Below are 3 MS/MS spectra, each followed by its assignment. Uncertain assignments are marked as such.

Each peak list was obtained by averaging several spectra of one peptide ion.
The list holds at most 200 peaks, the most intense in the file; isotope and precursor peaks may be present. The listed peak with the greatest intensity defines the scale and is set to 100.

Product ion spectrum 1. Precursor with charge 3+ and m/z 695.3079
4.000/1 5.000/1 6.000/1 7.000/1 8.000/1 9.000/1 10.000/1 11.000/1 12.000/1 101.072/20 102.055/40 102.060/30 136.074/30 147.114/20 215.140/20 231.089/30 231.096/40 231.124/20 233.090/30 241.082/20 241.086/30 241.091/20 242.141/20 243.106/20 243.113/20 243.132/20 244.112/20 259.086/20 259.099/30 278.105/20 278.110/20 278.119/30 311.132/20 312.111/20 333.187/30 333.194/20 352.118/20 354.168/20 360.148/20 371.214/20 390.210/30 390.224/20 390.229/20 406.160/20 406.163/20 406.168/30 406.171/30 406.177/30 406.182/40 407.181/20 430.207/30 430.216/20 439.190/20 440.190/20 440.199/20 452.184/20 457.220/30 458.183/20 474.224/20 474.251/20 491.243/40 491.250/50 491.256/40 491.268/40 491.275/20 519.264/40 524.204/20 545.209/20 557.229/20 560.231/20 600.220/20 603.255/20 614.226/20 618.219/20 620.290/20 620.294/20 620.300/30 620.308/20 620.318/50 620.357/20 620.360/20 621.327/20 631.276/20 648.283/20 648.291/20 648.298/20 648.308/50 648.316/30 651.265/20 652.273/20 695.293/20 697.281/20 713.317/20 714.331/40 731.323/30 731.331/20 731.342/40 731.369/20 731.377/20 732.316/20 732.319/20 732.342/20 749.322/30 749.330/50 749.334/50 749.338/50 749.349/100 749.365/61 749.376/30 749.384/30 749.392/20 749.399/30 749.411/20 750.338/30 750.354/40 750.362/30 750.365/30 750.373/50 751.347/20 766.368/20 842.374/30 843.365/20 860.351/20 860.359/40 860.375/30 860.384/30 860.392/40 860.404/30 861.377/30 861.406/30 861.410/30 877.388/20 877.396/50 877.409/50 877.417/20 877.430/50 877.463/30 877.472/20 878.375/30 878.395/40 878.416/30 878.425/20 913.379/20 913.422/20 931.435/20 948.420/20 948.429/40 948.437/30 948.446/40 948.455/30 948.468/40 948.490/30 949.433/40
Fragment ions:
ion	m/z
y1 +K	147.114
y2 +W	333.194
y3 +G	390.210
y4 +T	491.256
y5 +E	620.300
y7 +QE	877.409
y7^2+	439.190
y8 +A	948.446
b2 +YN	278.110
b3 +Q	406.171
b4 +L	519.264
b5 +E	648.308
b6 +T	749.349
b7 +Q(+0.98)	878.375
y4-17	474.224
y5-17	603.255
y7-18^2+	430.207
y8-17	931.435
b5-17	631.276
b6-18	731.342
b6-17	732.316
b7-18	860.375
b7-17	861.377
a5	620.308
internal-EEAQ	458.183
imm Q	101.072
imm E	102.055
imm Y	136.074
Plausible peptides: {"YNQLETQ(+0.98)EEAQEETGWK": "fair", "YNQLETQEEAQ(+0.98)EETGWK": "speculative"}
Same sequence; the site is what is uncertain.

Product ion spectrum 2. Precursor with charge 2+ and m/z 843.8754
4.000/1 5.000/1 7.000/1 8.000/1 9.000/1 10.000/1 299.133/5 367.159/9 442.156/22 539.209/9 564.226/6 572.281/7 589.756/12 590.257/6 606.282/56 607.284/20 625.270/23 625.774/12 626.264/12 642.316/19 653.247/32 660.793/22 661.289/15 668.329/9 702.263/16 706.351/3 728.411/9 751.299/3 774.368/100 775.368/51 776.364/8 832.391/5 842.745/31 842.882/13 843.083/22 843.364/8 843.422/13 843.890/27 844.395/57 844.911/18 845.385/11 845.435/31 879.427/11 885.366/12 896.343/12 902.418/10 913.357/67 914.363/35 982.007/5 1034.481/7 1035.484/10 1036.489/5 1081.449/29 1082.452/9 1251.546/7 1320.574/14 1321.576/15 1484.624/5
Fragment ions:
ion	m/z
y3 +YAN	367.159
y6 +PAA	606.282
y8 +PA	774.368
y10 +PY	1034.481
b3 +YYD	442.156
b4 +P	539.209
b5 +N	653.247
b7 +PY	913.357
b9 +PA	1081.449
b12 +PAA	1320.574
b7-17	896.343
a2	299.133
a7	885.366
y6 13C	607.284
y8 13C	775.368
y8 13C2	776.364
b7 13C	914.363
b9 13C	1082.452
b12 13C	1321.576
Plausible peptides: {"YYDPNPYPAPAAYAN": "good"}

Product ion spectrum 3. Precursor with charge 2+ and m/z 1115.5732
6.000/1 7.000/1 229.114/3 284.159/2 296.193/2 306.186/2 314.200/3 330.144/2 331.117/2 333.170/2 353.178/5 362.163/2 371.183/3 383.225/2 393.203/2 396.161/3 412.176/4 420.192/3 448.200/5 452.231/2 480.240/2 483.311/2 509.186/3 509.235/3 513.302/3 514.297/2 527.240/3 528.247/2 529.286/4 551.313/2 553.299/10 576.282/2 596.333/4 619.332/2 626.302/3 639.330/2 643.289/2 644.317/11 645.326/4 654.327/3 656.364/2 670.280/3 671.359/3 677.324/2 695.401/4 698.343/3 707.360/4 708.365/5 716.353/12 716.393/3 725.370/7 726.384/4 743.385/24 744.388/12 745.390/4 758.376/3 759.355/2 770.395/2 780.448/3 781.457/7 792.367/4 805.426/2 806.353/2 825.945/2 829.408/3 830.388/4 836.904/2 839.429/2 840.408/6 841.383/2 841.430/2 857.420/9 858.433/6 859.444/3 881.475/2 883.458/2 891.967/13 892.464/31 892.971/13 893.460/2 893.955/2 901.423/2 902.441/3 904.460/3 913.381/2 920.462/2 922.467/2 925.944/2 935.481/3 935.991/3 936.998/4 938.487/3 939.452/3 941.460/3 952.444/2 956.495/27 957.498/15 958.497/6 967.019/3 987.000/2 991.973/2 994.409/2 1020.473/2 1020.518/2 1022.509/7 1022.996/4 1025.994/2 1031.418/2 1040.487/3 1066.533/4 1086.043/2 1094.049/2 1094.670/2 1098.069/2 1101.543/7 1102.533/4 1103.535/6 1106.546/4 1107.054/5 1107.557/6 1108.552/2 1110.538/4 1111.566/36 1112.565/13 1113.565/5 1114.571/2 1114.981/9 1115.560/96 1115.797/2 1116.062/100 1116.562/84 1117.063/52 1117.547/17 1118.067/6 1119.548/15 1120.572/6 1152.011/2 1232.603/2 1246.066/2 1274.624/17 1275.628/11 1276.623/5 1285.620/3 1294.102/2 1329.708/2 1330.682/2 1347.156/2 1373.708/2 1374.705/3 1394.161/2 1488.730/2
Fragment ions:
ion	m/z
y5	553.299
y6 +Y	716.353
y7 +N	830.388
y8 +A	901.423
y10 +PL	1111.566
y11 +Y	1274.624
y12 +V	1373.708
y16^2+	891.967
y17^2+ +S	935.481
y19^2+ +SS	1022.509
b5	448.200
b7 +PV	644.317
b8 +V	743.385
b9 +N	857.420
b10 +V	956.495
b11 +Y	1119.548
b13 +PL	1329.708
y6-18	698.343
y16-17^2+	883.458
b6-18	527.240
b7-18	626.302
b8-18	725.370
b9-18	839.429
b9-17	840.408
b10-18	938.487
b11-18	1101.543
b11-17	1102.533
prec-18^2+	1106.546
prec^2+	1115.560
internal-SPV	284.159
internal-PVV	296.193
internal-SSPV	371.183
internal-SPVV	383.225
internal-YTF	412.176
b6-18 13C	528.247
b7 13C	645.326
b8-18 13C	726.384
b8 13C	744.388
b8 13C2	745.390
b9 13C	858.433
b9 13C2	859.444
y17^2+ 13C	935.991
b10 13C	957.498
b10 13C2	958.497
y19^2+ 13C	1022.996
prec-18^2+ 13C	1107.054
prec-18^2+ 13C2	1107.557
y10 13C	1112.565
y10 13C2	1113.565
y10 13C3	1114.571
prec^2+ 13C	1116.062
prec^2+ 13C2	1116.562
prec^2+ 13C3	1117.063
y11 13C	1275.628
y11 13C2	1276.623
y12 13C	1374.705
Plausible peptides: {"VSSSSPVVNVYPLANYTFGTK": "firm"}

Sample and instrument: The material is from Zea mays. Ions fragmented via CID.